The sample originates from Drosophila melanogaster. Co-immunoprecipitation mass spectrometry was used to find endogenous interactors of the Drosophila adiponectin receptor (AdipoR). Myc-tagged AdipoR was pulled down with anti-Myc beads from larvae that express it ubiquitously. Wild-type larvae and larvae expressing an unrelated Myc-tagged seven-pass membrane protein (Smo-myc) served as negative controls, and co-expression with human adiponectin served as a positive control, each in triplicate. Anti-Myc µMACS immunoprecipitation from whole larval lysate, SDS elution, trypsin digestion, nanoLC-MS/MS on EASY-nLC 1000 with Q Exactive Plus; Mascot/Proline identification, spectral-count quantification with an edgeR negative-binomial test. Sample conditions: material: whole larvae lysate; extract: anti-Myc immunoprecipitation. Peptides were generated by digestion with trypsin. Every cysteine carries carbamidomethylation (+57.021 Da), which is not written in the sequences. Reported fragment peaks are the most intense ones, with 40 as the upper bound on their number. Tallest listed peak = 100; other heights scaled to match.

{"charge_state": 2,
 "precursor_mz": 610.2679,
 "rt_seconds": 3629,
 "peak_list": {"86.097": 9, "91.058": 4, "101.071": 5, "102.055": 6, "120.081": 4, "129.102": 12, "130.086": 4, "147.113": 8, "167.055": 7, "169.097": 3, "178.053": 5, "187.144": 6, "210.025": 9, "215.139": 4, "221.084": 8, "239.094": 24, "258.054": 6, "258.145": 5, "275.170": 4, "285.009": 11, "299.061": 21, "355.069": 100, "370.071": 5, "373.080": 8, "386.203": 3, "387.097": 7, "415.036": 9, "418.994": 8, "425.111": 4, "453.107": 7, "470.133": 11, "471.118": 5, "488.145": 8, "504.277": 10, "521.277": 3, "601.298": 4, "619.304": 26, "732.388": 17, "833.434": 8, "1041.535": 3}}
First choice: CN[-17.0265]ETLDTQQK (moderate, 75%)
Explained peaks:
- y_1, 147.113
- y_2, 275.170
- y_4, 504.277
- y_5, 619.304
- y_6, 732.388
- y_7, 833.434
- b_2, 258.054
- b_3, 387.097
- b_4, 488.145
- y_1-H2O, 129.102
- y_1-NH3, 130.086
- y_2-NH3, 258.145
- y_3-NH3, 386.203
- y_5-H2O, 601.298
- b_3-NH3, 370.071
- b_4-H2O, 470.133
- b_4-NH3, 471.118
- imm(L/I), 86.097
- imm(Q), 101.071
- imm(E), 102.055